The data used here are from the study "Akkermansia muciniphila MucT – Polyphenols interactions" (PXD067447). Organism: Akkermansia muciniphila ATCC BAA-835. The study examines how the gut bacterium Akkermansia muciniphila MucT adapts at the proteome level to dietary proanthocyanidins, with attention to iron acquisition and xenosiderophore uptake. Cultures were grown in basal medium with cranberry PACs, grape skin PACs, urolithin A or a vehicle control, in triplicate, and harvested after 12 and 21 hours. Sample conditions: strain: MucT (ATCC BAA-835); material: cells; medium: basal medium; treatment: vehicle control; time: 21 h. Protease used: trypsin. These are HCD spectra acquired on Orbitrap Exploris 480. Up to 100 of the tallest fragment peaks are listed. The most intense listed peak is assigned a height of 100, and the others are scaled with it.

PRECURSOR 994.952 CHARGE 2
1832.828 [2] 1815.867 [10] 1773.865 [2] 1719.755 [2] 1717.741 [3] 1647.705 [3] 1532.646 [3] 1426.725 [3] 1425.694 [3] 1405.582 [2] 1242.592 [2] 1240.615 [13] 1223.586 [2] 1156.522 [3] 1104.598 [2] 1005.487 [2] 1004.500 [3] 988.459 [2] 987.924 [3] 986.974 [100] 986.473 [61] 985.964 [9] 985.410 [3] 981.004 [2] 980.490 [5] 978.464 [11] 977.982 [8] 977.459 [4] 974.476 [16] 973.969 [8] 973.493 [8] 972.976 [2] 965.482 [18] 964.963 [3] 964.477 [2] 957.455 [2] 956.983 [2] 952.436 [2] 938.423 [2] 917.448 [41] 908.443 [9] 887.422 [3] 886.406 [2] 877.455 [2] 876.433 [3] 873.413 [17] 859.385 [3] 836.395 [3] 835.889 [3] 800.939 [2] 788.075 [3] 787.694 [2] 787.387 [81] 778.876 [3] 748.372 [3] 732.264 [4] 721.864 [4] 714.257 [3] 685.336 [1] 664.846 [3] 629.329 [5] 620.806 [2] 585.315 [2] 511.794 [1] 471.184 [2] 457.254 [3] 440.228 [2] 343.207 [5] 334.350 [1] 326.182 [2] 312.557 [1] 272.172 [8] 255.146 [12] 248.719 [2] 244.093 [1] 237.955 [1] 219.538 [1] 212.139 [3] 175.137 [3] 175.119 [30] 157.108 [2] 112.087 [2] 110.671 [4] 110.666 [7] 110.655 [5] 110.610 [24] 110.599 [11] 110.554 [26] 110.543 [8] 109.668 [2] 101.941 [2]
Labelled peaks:
112.087	immonium R-NH3
157.108	y1-H2O
175.119	y1
244.093	b3
255.146	y2-NH3
272.172	y2
326.182	y3-NH3
343.207	y3
440.228	y4-NH3
457.254	y4
585.315	y5
620.806	y10-NH3++
629.329	y10++
664.846	y11++
714.257	b9-H2O
721.864	y13++
732.264	b9
748.372	y6
778.876	y14-NH3++
787.387	y14++
835.889	y15-H2O++
836.395	y15-NH3++
859.385	b17++
873.413	y16++
876.433	y7
957.455	y18-H2O++
985.410	b11
985.964	parent-H2O++
1004.500	y8
1240.615	y10-NH3
1425.694	y13-NH3
1532.646	b15
1717.741	b17
Proposed peptide: GGEGDMGGAPRQQYQNAPR
Match probability: 0.99
Modifications: none
Calculated monoisotopic mass: 1987.8919 Da
Bonds covered: 13 of 18
Taxon: Akkermansia muciniphila
Observed mass: 1987.889 Da
Order not shown by the fragments: G1-E3, G4-D5, P10-R11